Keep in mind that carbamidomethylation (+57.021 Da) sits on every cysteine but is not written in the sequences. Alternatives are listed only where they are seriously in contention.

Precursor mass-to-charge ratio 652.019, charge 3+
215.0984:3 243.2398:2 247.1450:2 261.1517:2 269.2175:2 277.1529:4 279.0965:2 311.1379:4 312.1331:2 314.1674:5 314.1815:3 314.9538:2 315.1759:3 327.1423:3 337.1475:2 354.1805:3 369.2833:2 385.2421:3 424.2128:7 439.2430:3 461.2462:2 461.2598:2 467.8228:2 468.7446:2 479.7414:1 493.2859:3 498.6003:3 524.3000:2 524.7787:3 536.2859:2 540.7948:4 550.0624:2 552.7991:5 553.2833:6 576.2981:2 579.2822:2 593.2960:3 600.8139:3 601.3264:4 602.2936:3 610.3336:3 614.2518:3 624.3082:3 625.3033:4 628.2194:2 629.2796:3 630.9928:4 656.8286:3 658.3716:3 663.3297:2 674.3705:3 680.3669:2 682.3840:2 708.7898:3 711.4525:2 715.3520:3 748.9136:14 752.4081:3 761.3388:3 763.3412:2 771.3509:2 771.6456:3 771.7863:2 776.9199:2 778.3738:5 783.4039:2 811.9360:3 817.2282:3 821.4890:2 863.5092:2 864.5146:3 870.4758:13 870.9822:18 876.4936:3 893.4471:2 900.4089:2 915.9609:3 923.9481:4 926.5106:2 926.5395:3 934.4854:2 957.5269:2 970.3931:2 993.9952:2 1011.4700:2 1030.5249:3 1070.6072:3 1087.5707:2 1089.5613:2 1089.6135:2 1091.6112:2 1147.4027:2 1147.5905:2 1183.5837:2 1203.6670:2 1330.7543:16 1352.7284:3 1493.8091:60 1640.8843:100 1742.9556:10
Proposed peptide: DVVFYLIGIRPEYQNK (99%)
PTMs: none; Calculated mass: 1953.0360 Da; From protein: GTP cyclohydrolase (SAMN05444388_105167, A0A1M5NY42); Taxon: Flavobacterium johnsoniae; Measured neutral mass: 1953.035 Da
Assignments:
215.0984,b2
247.1450,int VF
261.1517,y2
277.1529,int YL
311.1379,int FY
314.1674,b3
461.2462,b4
552.7991,y9^2+
600.8139,y10-NH3^2+
624.3082,b5
761.3388,y6-NH3
778.3738,y6
811.9360,y13-H2O^2+
870.4758,y14^2+
870.9822,y14^2+ isotope
934.4854,y7
1030.5249,y8-NH3
1087.5707,y9-NH3
1330.7543,y11
1493.8091,y12
1640.8843,y13

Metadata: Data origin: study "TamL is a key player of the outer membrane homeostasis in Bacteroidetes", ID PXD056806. The analysed material came from Flavobacterium johnsoniae. Sample details: medium: CYE medium. The protein sample was treated with trypsin for digestion. Acquired on timsTOF Pro.